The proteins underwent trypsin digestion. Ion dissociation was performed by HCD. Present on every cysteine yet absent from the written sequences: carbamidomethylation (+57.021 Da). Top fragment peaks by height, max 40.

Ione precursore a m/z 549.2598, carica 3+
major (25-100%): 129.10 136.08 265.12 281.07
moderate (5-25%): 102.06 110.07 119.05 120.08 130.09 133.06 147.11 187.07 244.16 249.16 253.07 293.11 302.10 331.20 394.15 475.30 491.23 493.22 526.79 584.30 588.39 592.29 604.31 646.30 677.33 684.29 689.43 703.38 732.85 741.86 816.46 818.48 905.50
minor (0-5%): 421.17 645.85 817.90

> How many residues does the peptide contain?
It contains 14 residues.

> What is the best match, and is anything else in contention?
YEGEDFSETLTRAK (high, 99%)

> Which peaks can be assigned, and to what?
immonium E (102.06); immonium F (120.08); y1-H2O+ (129.10); y1-NH3+ (130.09); immonium Y (136.08); y1+ (147.11); int(EG) (187.07); a2+ (265.12); b2+ (293.11); int(GED) (302.10); y4+ (475.30); y9++ (526.79); y10++ (584.30); y12++ (677.33); y6+ (689.43); y13-H2O++ (732.85); y13++ (741.86); y8+ (905.50)

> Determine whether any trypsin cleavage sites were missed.
After R12; 1 in total.

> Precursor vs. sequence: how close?
Since the calculated m/z is 549.2617, the error works out to -3.4 ppm.